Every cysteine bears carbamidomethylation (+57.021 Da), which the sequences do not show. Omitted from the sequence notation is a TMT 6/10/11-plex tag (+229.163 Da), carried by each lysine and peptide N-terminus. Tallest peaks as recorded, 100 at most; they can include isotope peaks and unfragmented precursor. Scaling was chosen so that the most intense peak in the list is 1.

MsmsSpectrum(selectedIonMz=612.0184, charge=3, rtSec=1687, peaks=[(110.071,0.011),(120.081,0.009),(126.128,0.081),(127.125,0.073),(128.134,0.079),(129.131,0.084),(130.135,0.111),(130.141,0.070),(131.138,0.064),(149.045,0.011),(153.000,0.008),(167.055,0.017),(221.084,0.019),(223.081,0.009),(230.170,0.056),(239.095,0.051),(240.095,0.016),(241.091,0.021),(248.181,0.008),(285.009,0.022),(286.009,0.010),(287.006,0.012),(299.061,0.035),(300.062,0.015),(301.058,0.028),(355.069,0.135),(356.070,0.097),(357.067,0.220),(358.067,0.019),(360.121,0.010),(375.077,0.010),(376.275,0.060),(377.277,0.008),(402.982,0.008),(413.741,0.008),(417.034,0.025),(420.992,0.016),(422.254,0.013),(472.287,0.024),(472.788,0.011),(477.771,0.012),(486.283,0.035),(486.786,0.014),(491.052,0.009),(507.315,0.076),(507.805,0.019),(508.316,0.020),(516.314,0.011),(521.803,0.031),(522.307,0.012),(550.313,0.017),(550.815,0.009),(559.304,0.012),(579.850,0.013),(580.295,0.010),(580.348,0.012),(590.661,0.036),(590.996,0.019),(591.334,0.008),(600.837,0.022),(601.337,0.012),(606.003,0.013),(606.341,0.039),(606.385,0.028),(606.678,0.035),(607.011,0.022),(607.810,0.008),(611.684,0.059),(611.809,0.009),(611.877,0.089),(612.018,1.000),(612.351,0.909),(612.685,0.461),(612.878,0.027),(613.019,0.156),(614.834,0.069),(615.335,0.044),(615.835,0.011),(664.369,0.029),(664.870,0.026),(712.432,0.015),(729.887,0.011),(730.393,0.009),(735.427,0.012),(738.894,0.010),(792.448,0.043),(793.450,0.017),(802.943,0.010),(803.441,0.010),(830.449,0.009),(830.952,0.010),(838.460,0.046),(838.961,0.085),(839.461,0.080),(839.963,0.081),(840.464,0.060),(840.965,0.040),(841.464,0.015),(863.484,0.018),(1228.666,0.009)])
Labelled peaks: y1 +K (376.275); y2 +M (507.315); y3 +V (606.385); y4 +E (735.427); y5 +G (792.448); y6 +A (863.484); b5++ (422.254); b6++ +Q (486.283); b7++ +A (521.803); b8++ +G (550.313); b9 +E (1228.666); b9++ (614.834); b10++ +V (664.369); b11++ +M (729.887); b2-NH3 (516.314); b4-NH3 (712.432); b5-NH3++ (413.741); b6-NH3++ (477.771); parent-NH3+++ (606.341); parent+++ (612.018); imm(F) (120.081); intact tag (230.170); reporter ion (126.128); reporter ion (127.125); reporter ion (128.134); reporter ion (129.131); reporter ion (130.135); reporter ion (130.141); reporter ion (131.138); y1 iso1 (377.277); b6++ iso1 (486.786); y2 iso1 (508.316); b7++ iso1 (522.307); b8++ iso1 (550.815); parent-NH3+++ iso1 (606.678); parent-NH3+++ iso2 (607.011); parent+++ iso1 (612.351); parent+++ iso2 (612.685); parent+++ iso3 (613.019); b9++ iso1 (615.335); b9++ iso2 (615.835); b10++ iso1 (664.870); b11++ iso1 (730.393); y5 iso1 (793.450)
Plausible peptides:
1) FRPVNQAGEVMK | 0.99
Chemical formula: C76[13C]8H138N20[15N]2O21S
Theoretical neutral mass: 1833.0337 Da
Error: -0.2 ppm
Explained intensity: 70%
Protein match: Uncharacterized protein (E8L03_20360, A0ABX6NNC2)
Neutral mass: 1833.033 Da

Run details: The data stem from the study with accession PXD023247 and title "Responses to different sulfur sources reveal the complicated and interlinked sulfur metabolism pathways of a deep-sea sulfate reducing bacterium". Species sampled: Oceanidesulfovibrio marinus. Experimental condition: run type: fraction series; strain: CS1; material: cells. Protease used: trypsin. Instrument: Q Exactive Plus, HCD.